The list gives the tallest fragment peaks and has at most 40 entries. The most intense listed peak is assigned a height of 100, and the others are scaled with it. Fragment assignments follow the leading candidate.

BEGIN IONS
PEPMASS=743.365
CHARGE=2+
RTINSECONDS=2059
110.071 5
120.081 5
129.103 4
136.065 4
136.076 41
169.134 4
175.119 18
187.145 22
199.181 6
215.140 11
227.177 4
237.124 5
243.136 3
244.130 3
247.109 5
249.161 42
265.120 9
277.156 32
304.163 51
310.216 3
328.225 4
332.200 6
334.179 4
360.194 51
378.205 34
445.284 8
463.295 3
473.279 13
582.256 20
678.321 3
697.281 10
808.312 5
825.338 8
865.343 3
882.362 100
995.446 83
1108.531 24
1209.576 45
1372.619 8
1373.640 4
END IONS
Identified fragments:
  175.12 y1
  304.16 y2
  582.26 y4
  697.28 y5
  825.34 y6
  882.36 y7
  995.45 y8
  1108.53 y9
  1209.58 y10
  277.16 b2
  378.21 b3
  808.31 y6-17
  865.34 y7-17
  360.19 b3-18
  473.28 b4-18
  249.16 a2
  187.15 internal TI-28
  199.18 internal IL-28
  215.14 internal TI
  227.18 internal IL
  237.12 internal YT-28
  247.11 internal YT-18
  265.12 internal YT
  310.22 internal TIL-18
  328.23 internal TIL
  136.08 imm. Y
ID: IYTILGQDYDER
P(correct): 0.99
PTMs: none; Theoretical neutral mass: 1484.7147 Da; Share of listed intensity explained: 91%; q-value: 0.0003; Protein match: Prohibitin 1 (Phb1, P24156); Residues the ladder does not order: I1-Y2, Y9-D10

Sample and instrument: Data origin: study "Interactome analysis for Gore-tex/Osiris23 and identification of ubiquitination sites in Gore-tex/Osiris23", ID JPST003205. Source species: Drosophila melanogaster. Experimental condition: strain: Schneider 2 (S2) cells; material: cultured cells; medium: Sf-900II serum-free medium. Protease for the digest: trypsin.